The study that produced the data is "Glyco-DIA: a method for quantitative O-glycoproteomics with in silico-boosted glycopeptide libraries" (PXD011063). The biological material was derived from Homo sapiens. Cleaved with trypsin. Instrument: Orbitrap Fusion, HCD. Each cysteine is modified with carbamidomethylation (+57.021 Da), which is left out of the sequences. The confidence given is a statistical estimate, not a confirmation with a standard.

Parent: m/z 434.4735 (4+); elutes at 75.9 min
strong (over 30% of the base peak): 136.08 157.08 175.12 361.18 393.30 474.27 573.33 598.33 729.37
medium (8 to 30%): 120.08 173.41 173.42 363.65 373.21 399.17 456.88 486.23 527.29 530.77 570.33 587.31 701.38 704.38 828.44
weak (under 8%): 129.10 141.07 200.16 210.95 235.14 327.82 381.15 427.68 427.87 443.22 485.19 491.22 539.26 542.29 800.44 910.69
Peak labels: y_1-H2O+ = 129.10, imm Y = 136.08, a_2+ = 235.14, y_3+ = 373.21, b_4+ = 491.22, y_8++ = 530.77, y_9++ = 587.31
Top hit: VYNNALINWHHPEK
Certainty: 90%
Mods: none
Monoisotopic mass: 1733.8638 Da
Mass error: +0.6 ppm
Intensity explained: 12%
Bond coverage: 4 of 13
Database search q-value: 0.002
Source protein: E3 ubiquitin-protein ligase TRIM36 (TRIM36, Q9NQ86)
Residues: 429-442
Observed mass: 1733.865 Da
Residues the ladder does not order: V1-N4, I7-H11, P12-K14